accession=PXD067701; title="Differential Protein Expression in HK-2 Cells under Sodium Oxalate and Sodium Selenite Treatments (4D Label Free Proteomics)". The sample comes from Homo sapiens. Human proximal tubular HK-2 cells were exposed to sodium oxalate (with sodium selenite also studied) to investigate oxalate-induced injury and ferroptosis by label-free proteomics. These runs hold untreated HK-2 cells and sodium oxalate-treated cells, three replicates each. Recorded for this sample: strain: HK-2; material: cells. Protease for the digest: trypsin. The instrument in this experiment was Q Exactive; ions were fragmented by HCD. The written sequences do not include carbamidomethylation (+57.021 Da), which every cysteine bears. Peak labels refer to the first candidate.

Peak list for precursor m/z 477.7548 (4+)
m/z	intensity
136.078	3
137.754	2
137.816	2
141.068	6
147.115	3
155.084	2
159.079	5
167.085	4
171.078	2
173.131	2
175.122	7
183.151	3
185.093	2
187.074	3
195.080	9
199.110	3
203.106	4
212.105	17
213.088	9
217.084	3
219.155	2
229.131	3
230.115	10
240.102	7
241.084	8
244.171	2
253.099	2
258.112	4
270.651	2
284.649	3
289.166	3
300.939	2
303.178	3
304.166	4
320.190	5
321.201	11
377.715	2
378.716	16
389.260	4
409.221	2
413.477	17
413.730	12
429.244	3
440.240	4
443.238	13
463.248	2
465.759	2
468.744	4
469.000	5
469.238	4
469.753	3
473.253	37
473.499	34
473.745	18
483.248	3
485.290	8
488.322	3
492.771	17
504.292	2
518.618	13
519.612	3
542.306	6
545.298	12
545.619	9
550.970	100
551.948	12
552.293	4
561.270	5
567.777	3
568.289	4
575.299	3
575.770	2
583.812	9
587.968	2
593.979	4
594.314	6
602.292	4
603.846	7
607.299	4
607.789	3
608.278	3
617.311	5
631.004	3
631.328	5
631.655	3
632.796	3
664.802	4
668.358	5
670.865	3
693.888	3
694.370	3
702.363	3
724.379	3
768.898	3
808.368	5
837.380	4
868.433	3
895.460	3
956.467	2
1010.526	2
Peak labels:
550.970  y15^3+
473.253  precursor-18^4+
473.499  precursor-17^4+
492.771  y9^2+
413.477  y15^4+
378.716  y7^2+
518.618  y14^3+
443.238  y8^2+
413.730  y15^4+ 13C
321.201  y6^2+
230.115  a2
485.290  y5
241.084  b2-17
175.122  y1
240.102  b2-18
542.306  y10^2+
594.314  y16^3+ 13C
808.368  b7-17
568.289  b5
593.979  y16^3+
258.112  b2
284.649  b5^2+
670.865  y12^2+
868.433  y8-17
289.166  y3
155.084  internal-PG
Interpretation: QEPGREQVVEDRPVGGR, probability 99%
Molecular formula: C78H130N28O28; Precursor error: +15.3 ppm; Matched intensity: 53%; Backbone bonds with an ion: 12 of 16; From protein: Golgi membrane protein 1 (GOLM1, Q8NBJ4); Protein positions: 272-288; Observed mass: 1906.990 Da